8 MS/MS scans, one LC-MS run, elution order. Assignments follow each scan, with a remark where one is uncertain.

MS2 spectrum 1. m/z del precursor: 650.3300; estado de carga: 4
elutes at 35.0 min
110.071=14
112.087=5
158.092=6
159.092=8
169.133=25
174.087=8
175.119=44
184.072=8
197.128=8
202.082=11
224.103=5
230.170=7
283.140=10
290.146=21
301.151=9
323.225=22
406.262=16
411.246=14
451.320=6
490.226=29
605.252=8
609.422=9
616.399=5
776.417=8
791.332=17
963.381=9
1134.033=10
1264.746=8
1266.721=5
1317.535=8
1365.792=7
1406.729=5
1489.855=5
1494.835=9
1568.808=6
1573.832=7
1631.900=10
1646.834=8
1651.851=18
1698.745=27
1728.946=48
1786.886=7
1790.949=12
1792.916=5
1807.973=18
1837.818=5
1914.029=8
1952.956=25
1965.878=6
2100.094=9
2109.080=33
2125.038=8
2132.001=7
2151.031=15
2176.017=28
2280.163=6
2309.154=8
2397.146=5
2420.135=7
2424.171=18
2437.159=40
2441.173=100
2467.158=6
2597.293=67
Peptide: (tmtpro)-TPLQRPQRPQEGDWDAEDR
How sure: 99%
Formula: C104[13C]7H173N33[15N]2O37
Precursor mass error: +0.1 ppm
Source protein: PHD and RING finger domain-containing protein 1 (Phrf1, Q63625)
Residues whose order the peaks leave open: P2-L3, Q4-R5, P6-R8, P9-E11, G12-D13, A16-E17
Marked peaks:
110.071=14 [unassigned]
112.087=5 [imm. R-NH3]
158.092=6 [y_1-NH3+]
159.092=8 [imm. W]
169.133=25 [unassigned]
174.087=8 [unassigned]
175.119=44 [y_1+]
184.072=8 [unassigned]
197.128=8 [unassigned]
202.082=11 [unassigned]
224.103=5 [unassigned]
230.170=7 [unassigned]
283.140=10 [unassigned]
290.146=21 [y_2+]
301.151=9 [unassigned]
323.225=22 [unassigned]
406.262=16 [b_1+]
411.246=14 [unassigned]
451.320=6 [unassigned]
490.226=29 [y_4+]
605.252=8 [y_5+]
609.422=9 [unassigned]
616.399=5 [b_3+]
776.417=8 [unassigned]
791.332=17 [y_6+]
963.381=9 [y_8+]
1134.033=10 [unassigned]
1264.746=8 [b_8-NH3+]
1266.721=5 [unassigned]
1317.535=8 [y_11+]
1365.792=7 [unassigned]
1406.729=5 [unassigned]
1489.855=5 [b_10-NH3+]
1494.835=9 [unassigned]
1568.808=6 [unassigned]
1573.832=7 [unassigned]
1631.900=10 [unassigned]
1646.834=8 [unassigned]
1651.851=18 [unassigned]
1698.745=27 [y_14+]
1728.946=48 [unassigned]
1786.886=7 [unassigned]
1790.949=12 [b_13-NH3+]
1792.916=5 [unassigned]
1807.973=18 [b_13+]
1837.818=5 [y_15-NH3+]
1914.029=8 [unassigned]
1952.956=25 [unassigned]
1965.878=6 [y_16-NH3+]
2100.094=9 [unassigned]
2109.080=33 [b_15+]
2125.038=8 [unassigned]
2132.001=7 [unassigned]
2151.031=15 [unassigned]
2176.017=28 [y_18-NH3+]
2280.163=6 [unassigned]
2309.154=8 [b_17+]
2397.146=5 [unassigned]
2420.135=7 [unassigned]
2424.171=18 [b_18+]
2437.159=40 [unassigned]
2441.173=100 [unassigned]
2467.158=6 [unassigned]
2597.293=67 [unassigned]

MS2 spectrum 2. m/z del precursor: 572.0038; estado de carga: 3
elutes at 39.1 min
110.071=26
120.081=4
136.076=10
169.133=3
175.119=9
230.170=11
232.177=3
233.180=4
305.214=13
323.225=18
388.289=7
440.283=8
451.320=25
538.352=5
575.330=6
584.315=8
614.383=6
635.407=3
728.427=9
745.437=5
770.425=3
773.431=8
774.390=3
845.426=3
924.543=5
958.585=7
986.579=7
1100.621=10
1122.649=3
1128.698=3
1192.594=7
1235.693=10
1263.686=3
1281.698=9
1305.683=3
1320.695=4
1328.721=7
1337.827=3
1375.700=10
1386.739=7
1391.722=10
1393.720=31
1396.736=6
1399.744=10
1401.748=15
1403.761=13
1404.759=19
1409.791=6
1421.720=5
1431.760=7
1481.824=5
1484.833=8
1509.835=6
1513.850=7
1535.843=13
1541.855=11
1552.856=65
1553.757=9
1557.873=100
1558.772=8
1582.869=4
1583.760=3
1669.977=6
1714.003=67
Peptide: (tmtpro)-MRPTPVNYK(tmtpro)
How sure: 90%
Formula: C65[13C]14H130N16[15N]4O19S
Precursor mass error: +0.2 ppm
Source protein: FAST kinase domain-containing protein 2, mitochondrial (Fastkd2, Q5M7V7)
Residues whose order the peaks leave open: M1-R2, P3-T4, P5-V6
Marked peaks:
110.071=26 [unassigned]
120.081=4 [unassigned]
136.076=10 [imm. Y]
169.133=3 [unassigned]
175.119=9 [unassigned]
230.170=11 [unassigned]
232.177=3 [unassigned]
233.180=4 [unassigned]
305.214=13 [whole tag]
323.225=18 [unassigned]
388.289=7 [unassigned]
440.283=8 [unassigned]
451.320=25 [y_1+]
538.352=5 [unassigned]
575.330=6 [b_2-NH3+]
584.315=8 [unassigned]
614.383=6 [y_2+]
635.407=3 [unassigned]
728.427=9 [y_3+]
745.437=5 [unassigned]
770.425=3 [unassigned]
773.431=8 [b_4-NH3+]
774.390=3 [unassigned]
845.426=3 [unassigned]
924.543=5 [y_5+]
958.585=7 [a_6+]
986.579=7 [b_6+]
1100.621=10 [b_7+]
1122.649=3 [y_7+]
1128.698=3 [unassigned]
1192.594=7 [unassigned]
1235.693=10 [a_8+]
1263.686=3 [b_8+]
1281.698=9 [unassigned]
1305.683=3 [unassigned]
1320.695=4 [unassigned]
1328.721=7 [unassigned]
1337.827=3 [unassigned]
1375.700=10 [unassigned]
1386.739=7 [unassigned]
1391.722=10 [unassigned]
1393.720=31 [unassigned]
1396.736=6 [unassigned]
1399.744=10 [unassigned]
1401.748=15 [unassigned]
1403.761=13 [unassigned]
1404.759=19 [unassigned]
1409.791=6 [unassigned]
1421.720=5 [unassigned]
1431.760=7 [unassigned]
1481.824=5 [unassigned]
1484.833=8 [unassigned]
1509.835=6 [unassigned]
1513.850=7 [unassigned]
1535.843=13 [unassigned]
1541.855=11 [unassigned]
1552.856=65 [unassigned]
1553.757=9 [unassigned]
1557.873=100 [unassigned]
1558.772=8 [unassigned]
1582.869=4 [unassigned]
1583.760=3 [unassigned]
1669.977=6 [unassigned]
1714.003=67 [prec+]

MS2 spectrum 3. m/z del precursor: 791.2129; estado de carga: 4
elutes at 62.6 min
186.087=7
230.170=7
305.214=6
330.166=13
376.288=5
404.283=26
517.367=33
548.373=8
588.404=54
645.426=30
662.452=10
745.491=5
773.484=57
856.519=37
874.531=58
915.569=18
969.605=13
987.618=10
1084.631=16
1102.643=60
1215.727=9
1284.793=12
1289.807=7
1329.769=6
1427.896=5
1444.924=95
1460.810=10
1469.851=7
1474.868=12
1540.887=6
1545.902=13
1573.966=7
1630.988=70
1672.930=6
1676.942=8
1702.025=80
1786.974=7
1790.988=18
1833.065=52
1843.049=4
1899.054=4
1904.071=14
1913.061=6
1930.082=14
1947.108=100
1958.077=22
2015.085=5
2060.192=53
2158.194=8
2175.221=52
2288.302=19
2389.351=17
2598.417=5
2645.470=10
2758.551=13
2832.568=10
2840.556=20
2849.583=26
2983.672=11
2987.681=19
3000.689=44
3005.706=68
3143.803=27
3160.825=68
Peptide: (tmtpro)-VLAGQTLDINMAGEPK(tmtpro)PNRPK(tmtpro)
How sure: 99%
Formula: C121[13C]21H240N32[15N]6O39S
Precursor mass error: +0.4 ppm
Residues whose order the peaks leave open: P15-K16, P17-R19, P20-K21
Marked peaks:
186.087=7 [int. GQ]
230.170=7 [unassigned]
305.214=6 [whole tag]
330.166=13 [int. TLD]
376.288=5 [a_1+]
404.283=26 [b_1+]
517.367=33 [b_2+]
548.373=8 [y_2+]
588.404=54 [b_3+]
645.426=30 [b_4+]
662.452=10 [unassigned]
745.491=5 [a_5+]
773.484=57 [b_5+]
856.519=37 [b_6-H2O+]
874.531=58 [b_6+]
915.569=18 [y_5+]
969.605=13 [b_7-H2O+]
987.618=10 [b_7+]
1084.631=16 [b_8-H2O+]
1102.643=60 [b_8+]
1215.727=9 [b_9+]
1284.793=12 [unassigned]
1289.807=7 [unassigned]
1329.769=6 [b_10+]
1427.896=5 [y_7-NH3+]
1444.924=95 [y_7+]
1460.810=10 [b_11+]
1469.851=7 [unassigned]
1474.868=12 [unassigned]
1540.887=6 [unassigned]
1545.902=13 [unassigned]
1573.966=7 [y_8+]
1630.988=70 [y_9+]
1672.930=6 [unassigned]
1676.942=8 [unassigned]
1702.025=80 [y_10+]
1786.974=7 [unassigned]
1790.988=18 [unassigned]
1833.065=52 [y_11+]
1843.049=4 [unassigned]
1899.054=4 [unassigned]
1904.071=14 [unassigned]
1913.061=6 [unassigned]
1930.082=14 [y_12-NH3+]
1947.108=100 [y_12+]
1958.077=22 [unassigned]
2015.085=5 [unassigned]
2060.192=53 [y_13+]
2158.194=8 [y_14-NH3+]
2175.221=52 [y_14+]
2288.302=19 [y_15+]
2389.351=17 [y_16+]
2598.417=5 [unassigned]
2645.470=10 [y_19+]
2758.551=13 [y_20+]
2832.568=10 [unassigned]
2840.556=20 [unassigned]
2849.583=26 [unassigned]
2983.672=11 [unassigned]
2987.681=19 [unassigned]
3000.689=44 [unassigned]
3005.706=68 [unassigned]
3143.803=27 [unassigned]
3160.825=68 [unassigned]

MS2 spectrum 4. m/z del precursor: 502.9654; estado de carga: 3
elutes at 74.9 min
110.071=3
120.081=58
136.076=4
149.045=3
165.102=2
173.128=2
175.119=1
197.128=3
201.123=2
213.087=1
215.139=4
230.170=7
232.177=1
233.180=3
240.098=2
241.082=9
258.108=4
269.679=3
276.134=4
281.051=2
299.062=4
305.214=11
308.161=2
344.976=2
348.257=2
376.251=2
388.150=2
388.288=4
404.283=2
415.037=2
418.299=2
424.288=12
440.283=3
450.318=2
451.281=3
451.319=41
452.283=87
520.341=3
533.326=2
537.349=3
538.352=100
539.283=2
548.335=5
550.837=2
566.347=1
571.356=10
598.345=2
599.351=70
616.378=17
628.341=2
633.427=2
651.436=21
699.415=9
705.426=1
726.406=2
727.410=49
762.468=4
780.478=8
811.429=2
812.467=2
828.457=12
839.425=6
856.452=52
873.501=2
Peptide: (tmtpro)-FFQELSK(tmtpro)
How sure: 90%
Competing matches: (tmtpro)-FFQEISK(tmtpro) [10%]
The I/L forms fit the peaks equally well.
Formula: C59[13C]14H113N11[15N]4O18
Precursor mass error: +0.3 ppm
Residues whose order the peaks leave open: none
Marked peaks, assuming the first:
110.071=3 [unassigned]
120.081=58 [imm. F]
136.076=4 [unassigned]
149.045=3 [unassigned]
165.102=2 [unassigned]
173.128=2 [int. LS-CO]
175.119=1 [unassigned]
197.128=3 [unassigned]
201.123=2 [int. LS]
213.087=1 [unassigned]
215.139=4 [unassigned]
230.170=7 [unassigned]
232.177=1 [unassigned]
233.180=3 [unassigned]
240.098=2 [int. QE-H2O]
241.082=9 [unassigned]
258.108=4 [int. QE]
269.679=3 [y_2++]
276.134=4 [int. FQ]
281.051=2 [unassigned]
299.062=4 [unassigned]
305.214=11 [whole tag]
308.161=2 [unassigned]
344.976=2 [unassigned]
348.257=2 [unassigned]
376.251=2 [unassigned]
388.150=2 [unassigned]
388.288=4 [unassigned]
404.283=2 [unassigned]
415.037=2 [unassigned]
418.299=2 [unassigned]
424.288=12 [a_1+]
440.283=3 [unassigned]
450.318=2 [unassigned]
451.281=3 [unassigned]
451.319=41 [y_1+]
452.283=87 [b_1+]
520.341=3 [y_2-H2O+]
533.326=2 [unassigned]
537.349=3 [unassigned]
538.352=100 [y_2+]
539.283=2 [unassigned]
548.335=5 [unassigned]
550.837=2 [unassigned]
566.347=1 [unassigned]
571.356=10 [a_2+]
598.345=2 [unassigned]
599.351=70 [b_2+]
616.378=17 [unassigned]
628.341=2 [unassigned]
633.427=2 [y_3-H2O+]
651.436=21 [y_3+]
699.415=9 [a_3+]
705.426=1 [unassigned]
726.406=2 [unassigned]
727.410=49 [b_3+]
762.468=4 [y_4-H2O+]
780.478=8 [y_4+]
811.429=2 [unassigned]
812.467=2 [unassigned]
828.457=12 [a_4+]
839.425=6 [b_4-NH3+]
856.452=52 [b_4+]
873.501=2 [unassigned]

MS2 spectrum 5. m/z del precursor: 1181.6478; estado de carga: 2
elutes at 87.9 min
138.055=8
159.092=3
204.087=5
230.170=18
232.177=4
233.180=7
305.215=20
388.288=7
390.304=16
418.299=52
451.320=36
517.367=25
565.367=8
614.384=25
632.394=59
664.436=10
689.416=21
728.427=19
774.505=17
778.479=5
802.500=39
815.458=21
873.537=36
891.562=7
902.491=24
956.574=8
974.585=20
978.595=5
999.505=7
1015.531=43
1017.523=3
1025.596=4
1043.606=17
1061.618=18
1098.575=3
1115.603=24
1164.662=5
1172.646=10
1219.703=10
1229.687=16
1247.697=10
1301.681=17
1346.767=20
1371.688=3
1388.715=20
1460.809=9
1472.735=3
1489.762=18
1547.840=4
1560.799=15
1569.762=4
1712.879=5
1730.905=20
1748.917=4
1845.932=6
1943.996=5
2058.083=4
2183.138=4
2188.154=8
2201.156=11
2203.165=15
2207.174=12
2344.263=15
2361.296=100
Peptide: (tmtpro)-LVDGLATSWVNSSNYK(tmtpro)
How sure: 99%
Formula: C94[13C]14H170N22[15N]4O32
Precursor mass error: -0.6 ppm
Source protein: Cytoplasmic linker associated protein 1 (Clasp1, F1LNQ9)
Residues whose order the peaks leave open: none
Marked peaks:
138.055=8 [unassigned]
159.092=3 [imm. W]
204.087=5 [unassigned]
230.170=18 [unassigned]
232.177=4 [unassigned]
233.180=7 [unassigned]
305.215=20 [whole tag]
388.288=7 [unassigned]
390.304=16 [a_1+]
418.299=52 [b_1+]
451.320=36 [y_1+]
517.367=25 [b_2+]
565.367=8 [unassigned]
614.384=25 [y_2+]
632.394=59 [b_3+]
664.436=10 [unassigned]
689.416=21 [b_4+]
728.427=19 [y_3+]
774.505=17 [a_5+]
778.479=5 [unassigned]
802.500=39 [b_5+]
815.458=21 [y_4+]
873.537=36 [b_6+]
891.562=7 [unassigned]
902.491=24 [y_5+]
956.574=8 [b_7-H2O+]
974.585=20 [b_7+]
978.595=5 [unassigned]
999.505=7 [y_6-NH3+]
1015.531=43 [unassigned]
1017.523=3 [unassigned]
1025.596=4 [unassigned]
1043.606=17 [b_8-H2O+]
1061.618=18 [b_8+]
1098.575=3 [y_7-NH3+]
1115.603=24 [y_7+]
1164.662=5 [unassigned]
1172.646=10 [prec-H2O++]
1219.703=10 [a_9+]
1229.687=16 [b_9-H2O+]
1247.697=10 [b_9+]
1301.681=17 [y_8+]
1346.767=20 [b_10+]
1371.688=3 [y_9-NH3+]
1388.715=20 [y_9+]
1460.809=9 [b_11+]
1472.735=3 [y_10-NH3+]
1489.762=18 [y_10+]
1547.840=4 [b_12+]
1560.799=15 [y_11+]
1569.762=4 [unassigned]
1712.879=5 [y_13-H2O+]
1730.905=20 [y_13+]
1748.917=4 [b_14+]
1845.932=6 [y_14+]
1943.996=5 [unassigned]
2058.083=4 [unassigned]
2183.138=4 [unassigned]
2188.154=8 [unassigned]
2201.156=11 [unassigned]
2203.165=15 [unassigned]
2207.174=12 [unassigned]
2344.263=15 [unassigned]
2361.296=100 [unassigned]

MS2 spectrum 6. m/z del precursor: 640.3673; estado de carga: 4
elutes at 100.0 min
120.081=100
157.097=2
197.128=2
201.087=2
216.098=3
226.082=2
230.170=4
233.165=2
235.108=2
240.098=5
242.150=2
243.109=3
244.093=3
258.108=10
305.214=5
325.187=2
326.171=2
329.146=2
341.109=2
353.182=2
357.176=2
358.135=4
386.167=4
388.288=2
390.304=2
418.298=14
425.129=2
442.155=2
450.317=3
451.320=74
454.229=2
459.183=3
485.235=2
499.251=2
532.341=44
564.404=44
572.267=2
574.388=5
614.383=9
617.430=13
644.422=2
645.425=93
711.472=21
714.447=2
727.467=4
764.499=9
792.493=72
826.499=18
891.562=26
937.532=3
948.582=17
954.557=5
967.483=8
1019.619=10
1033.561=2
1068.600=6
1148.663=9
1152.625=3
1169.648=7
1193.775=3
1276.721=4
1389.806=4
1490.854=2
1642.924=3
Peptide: (tmtpro)-INLFVGAEQLTNQDFLK(tmtpro)
How sure: 99%
Formula: C105[13C]14H190N24[15N]4O33
Precursor mass error: -0.0 ppm
Source protein: Voltage-dependent calcium channel subunit alpha-2/delta-3 (Cacna2d3, Q8CFG5)
Residues whose order the peaks leave open: none
Marked peaks:
120.081=100 [imm. F]
157.097=2 [int. VG]
197.128=2 [unassigned]
201.087=2 [int. AE]
216.098=3 [int. TN]
226.082=2 [unassigned]
230.170=4 [unassigned]
233.165=2 [unassigned]
235.108=2 [unassigned]
240.098=5 [int. EQ-H2O]
242.150=2 [int. QL]
243.109=3 [int. NQ]
244.093=3 [int. QD]
258.108=10 [int. EQ]
305.214=5 [whole tag]
325.187=2 [unassigned]
326.171=2 [unassigned]
329.146=2 [int. AEQ]
341.109=2 [unassigned]
353.182=2 [unassigned]
357.176=2 [int. VGAE]
358.135=4 [int. NQD]
386.167=4 [int. GAEQ]
388.288=2 [unassigned]
390.304=2 [a_1+]
418.298=14 [b_1+]
425.129=2 [unassigned]
442.155=2 [unassigned]
450.317=3 [unassigned]
451.320=74 [y_1+]
454.229=2 [unassigned]
459.183=3 [int. TNQD]
485.235=2 [unassigned]
499.251=2 [unassigned]
532.341=44 [b_2+]
564.404=44 [y_2+]
572.267=2 [unassigned]
574.388=5 [unassigned]
614.383=9 [unassigned]
617.430=13 [a_3+]
644.422=2 [unassigned]
645.425=93 [b_3+]
711.472=21 [y_3+]
714.447=2 [unassigned]
727.467=4 [unassigned]
764.499=9 [a_4+]
792.493=72 [b_4+]
826.499=18 [y_4+]
891.562=26 [b_5+]
937.532=3 [y_5-NH3+]
948.582=17 [b_6+]
954.557=5 [y_5+]
967.483=8 [unassigned]
1019.619=10 [b_7+]
1033.561=2 [unassigned]
1068.600=6 [y_6+]
1148.663=9 [b_8+]
1152.625=3 [y_7-NH3+]
1169.648=7 [y_7+]
1193.775=3 [unassigned]
1276.721=4 [b_9+]
1389.806=4 [b_10+]
1490.854=2 [b_11+]
1642.924=3 [unassigned]

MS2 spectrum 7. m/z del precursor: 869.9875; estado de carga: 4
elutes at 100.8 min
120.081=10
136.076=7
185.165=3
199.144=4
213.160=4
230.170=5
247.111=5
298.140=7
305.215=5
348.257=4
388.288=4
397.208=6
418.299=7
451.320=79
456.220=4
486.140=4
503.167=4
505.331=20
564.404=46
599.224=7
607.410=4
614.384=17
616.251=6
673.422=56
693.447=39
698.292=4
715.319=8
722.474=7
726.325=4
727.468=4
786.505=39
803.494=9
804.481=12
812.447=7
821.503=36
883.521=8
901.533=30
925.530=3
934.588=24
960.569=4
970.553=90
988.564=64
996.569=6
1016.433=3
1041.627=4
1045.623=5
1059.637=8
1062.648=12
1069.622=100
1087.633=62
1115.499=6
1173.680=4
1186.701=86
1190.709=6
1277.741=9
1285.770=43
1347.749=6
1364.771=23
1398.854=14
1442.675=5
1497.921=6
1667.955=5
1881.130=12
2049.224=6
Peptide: (tmtpro)-LSPALDSVVVIVC(cam)GGNNISSQQLQELK(tmtpro)
How sure: 99%
Formula: C139[13C]14H260N36[15N]4O48S
Precursor mass error: +0.1 ppm
Source protein: Serine dehydratase-like (Sdsl, A0A6N3IN21)
Residues whose order the peaks leave open: P3-A4, C13-I18
Marked peaks:
120.081=10 [unassigned]
136.076=7 [unassigned]
185.165=3 [int. VI-CO]
199.144=4 [int. VV]
213.160=4 [int. VI]
230.170=5 [unassigned]
247.111=5 [unassigned]
298.140=7 [unassigned]
305.215=5 [whole tag]
348.257=4 [unassigned]
388.288=4 [unassigned]
397.208=6 [int. PALD]
418.299=7 [b_1+]
451.320=79 [y_1+]
456.220=4 [unassigned]
486.140=4 [unassigned]
503.167=4 [unassigned]
505.331=20 [b_2+]
564.404=46 [y_2+]
599.224=7 [unassigned]
607.410=4 [unassigned]
614.384=17 [unassigned]
616.251=6 [unassigned]
673.422=56 [b_4+]
693.447=39 [y_3+]
698.292=4 [unassigned]
715.319=8 [unassigned]
722.474=7 [unassigned]
726.325=4 [unassigned]
727.468=4 [unassigned]
786.505=39 [b_5+]
803.494=9 [y_4-H2O+]
804.481=12 [y_4-NH3+]
812.447=7 [unassigned]
821.503=36 [y_4+]
883.521=8 [b_6-H2O+]
901.533=30 [b_6+]
925.530=3 [unassigned]
934.588=24 [y_5+]
960.569=4 [a_7+]
970.553=90 [b_7-H2O+]
988.564=64 [b_7+]
996.569=6 [unassigned]
1016.433=3 [unassigned]
1041.627=4 [unassigned]
1045.623=5 [y_6-NH3+]
1059.637=8 [a_8+]
1062.648=12 [y_6+]
1069.622=100 [b_8-H2O+]
1087.633=62 [b_8+]
1115.499=6 [unassigned]
1173.680=4 [y_7-NH3+]
1186.701=86 [b_9+]
1190.709=6 [y_7+]
1277.741=9 [y_8+]
1285.770=43 [b_10+]
1347.749=6 [y_9-NH3+]
1364.771=23 [y_9+]
1398.854=14 [b_11+]
1442.675=5 [unassigned]
1497.921=6 [b_12+]
1667.955=5 [unassigned]
1881.130=12 [unassigned]
2049.224=6 [unassigned]

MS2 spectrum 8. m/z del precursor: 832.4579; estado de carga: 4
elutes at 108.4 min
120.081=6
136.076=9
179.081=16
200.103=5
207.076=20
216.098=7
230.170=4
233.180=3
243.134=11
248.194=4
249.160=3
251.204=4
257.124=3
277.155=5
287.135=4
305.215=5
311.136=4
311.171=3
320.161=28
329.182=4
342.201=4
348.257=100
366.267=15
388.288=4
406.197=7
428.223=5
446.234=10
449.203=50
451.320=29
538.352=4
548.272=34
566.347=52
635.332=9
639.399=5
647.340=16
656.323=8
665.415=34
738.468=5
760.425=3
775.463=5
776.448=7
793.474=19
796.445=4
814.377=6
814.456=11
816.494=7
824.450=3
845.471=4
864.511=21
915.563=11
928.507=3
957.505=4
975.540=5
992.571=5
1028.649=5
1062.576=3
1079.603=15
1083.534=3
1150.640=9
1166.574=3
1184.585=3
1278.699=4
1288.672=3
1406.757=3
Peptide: (tmtpro)-VAPPFVLFYLIYTWGNQEFAQSK(tmtpro)
How sure: 60%
Marked peaks:
120.081=6 [imm. F]
136.076=9 [imm. Y]
179.081=16 [unassigned]
200.103=5 [unassigned]
207.076=20 [unassigned]
216.098=7 [unassigned]
230.170=4 [unassigned]
233.180=3 [unassigned]
243.134=11 [unassigned]
248.194=4 [unassigned]
249.160=3 [unassigned]
251.204=4 [unassigned]
257.124=3 [unassigned]
277.155=5 [unassigned]
287.135=4 [unassigned]
305.215=5 [whole tag]
311.136=4 [unassigned]
311.171=3 [unassigned]
320.161=28 [unassigned]
329.182=4 [unassigned]
342.201=4 [unassigned]
348.257=100 [unassigned]
366.267=15 [unassigned]
388.288=4 [unassigned]
406.197=7 [unassigned]
428.223=5 [unassigned]
446.234=10 [unassigned]
449.203=50 [unassigned]
451.320=29 [y_1+]
538.352=4 [y_2+]
548.272=34 [unassigned]
566.347=52 [unassigned]
635.332=9 [unassigned]
639.399=5 [unassigned]
647.340=16 [unassigned]
656.323=8 [unassigned]
665.415=34 [unassigned]
738.468=5 [unassigned]
760.425=3 [unassigned]
775.463=5 [unassigned]
776.448=7 [unassigned]
793.474=19 [unassigned]
796.445=4 [unassigned]
814.377=6 [unassigned]
814.456=11 [unassigned]
816.494=7 [b_5+]
824.450=3 [unassigned]
845.471=4 [unassigned]
864.511=21 [unassigned]
915.563=11 [b_6+]
928.507=3 [unassigned]
957.505=4 [unassigned]
975.540=5 [unassigned]
992.571=5 [unassigned]
1028.649=5 [b_7+]
1062.576=3 [unassigned]
1079.603=15 [unassigned]
1083.534=3 [unassigned]
1150.640=9 [unassigned]
1166.574=3 [unassigned]
1184.585=3 [unassigned]
1278.699=4 [unassigned]
1288.672=3 [unassigned]
1406.757=3 [unassigned]

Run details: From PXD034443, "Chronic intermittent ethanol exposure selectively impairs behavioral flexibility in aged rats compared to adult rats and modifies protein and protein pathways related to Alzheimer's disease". Biological source: Rattus norvegicus. The sample: material: hippocampus; time: young adult (8 weeks old at start); tmt mix: ethanol gavage and water gavage rats; fraction: 15. Digestion protease: trypsin. Instrument of acquisition: Q Exactive HF.